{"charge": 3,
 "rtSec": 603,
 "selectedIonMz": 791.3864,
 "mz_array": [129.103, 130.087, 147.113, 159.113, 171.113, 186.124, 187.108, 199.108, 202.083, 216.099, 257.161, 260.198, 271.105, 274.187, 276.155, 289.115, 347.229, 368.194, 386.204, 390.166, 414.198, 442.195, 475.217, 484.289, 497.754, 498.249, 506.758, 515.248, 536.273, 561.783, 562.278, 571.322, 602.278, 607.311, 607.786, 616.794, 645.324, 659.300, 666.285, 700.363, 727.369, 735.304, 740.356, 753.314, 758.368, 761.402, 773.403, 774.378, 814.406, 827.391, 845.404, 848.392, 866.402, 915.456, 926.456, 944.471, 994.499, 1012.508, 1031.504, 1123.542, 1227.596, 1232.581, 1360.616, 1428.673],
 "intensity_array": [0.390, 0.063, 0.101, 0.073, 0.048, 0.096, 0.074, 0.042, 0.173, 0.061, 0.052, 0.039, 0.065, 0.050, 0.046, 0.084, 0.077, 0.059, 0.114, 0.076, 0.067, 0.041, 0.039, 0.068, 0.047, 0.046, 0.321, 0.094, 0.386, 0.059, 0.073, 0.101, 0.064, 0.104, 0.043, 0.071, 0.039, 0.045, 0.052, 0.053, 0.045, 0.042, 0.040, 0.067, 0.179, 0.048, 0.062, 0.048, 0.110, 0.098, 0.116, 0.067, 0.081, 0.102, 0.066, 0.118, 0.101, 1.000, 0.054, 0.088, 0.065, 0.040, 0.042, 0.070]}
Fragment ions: 129.10 y1-H2O | 130.09 y1-NH3 | 147.11 y1 | 159.11 VS-CO internal | 171.11 PT-CO internal | 186.12 GK internal | 187.11 VS internal | 199.11 PT internal | 202.08 SN internal | 216.10 SQ internal | 257.16 b3 | 260.20 y2 | 271.11 SNS-H2O internal | 289.12 SNS internal | 347.23 y3 | 368.19 b4-H2O | 386.20 b4 | 414.20 b9-H2O²⁺ | 442.20 PTNE internal | 484.29 y4 | 497.75 y9-H2O²⁺ | 498.25 y9-NH3²⁺ | 506.76 y9²⁺ | 515.25 b5 | 561.78 y10-H2O²⁺ | 562.28 y10-NH3²⁺ | 571.32 y5 | 602.28 b6 | 607.79 b13-H2O²⁺ | 616.79 b13²⁺ | 659.30 b7 | 666.29 PTNESH internal | 700.36 y6 | 740.36 b8-H2O | 758.37 b8 | 814.41 y7 | 827.39 b9-H2O | 845.40 b9 | 915.46 y8 | 926.46 b10-H2O | 944.47 b10 | 994.50 y9-H2O | 1012.51 y9 | 1031.50 b11 | 1123.54 y10-NH3 | 1227.60 y11 | 1232.58 b13 | 1428.67 y13
Candidates:
- AGKEESGVSVSNSQPTNESHSIK (confidence 99%)
Chemical formula: C96H158N30O40
Calculated mass: 2371.1252 Da
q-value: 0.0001
Species: Homo sapiens
Observed mass: 2371.137 Da
Order not fixed by the main ion series: A1-K3

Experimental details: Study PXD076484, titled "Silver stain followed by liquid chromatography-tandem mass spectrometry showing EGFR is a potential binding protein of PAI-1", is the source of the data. Derived from Homo sapiens. Conditions of this sample: strain: Panc-1; material: pancreatic ductal adenocarcinoma cells; treatment: pull-down with bait Flag-PAI-1; extract: anti-Flag immunoprecipitate. Digestion: trypsin. Recorded with HCD fragmentation (instrument: Q Exactive Plus).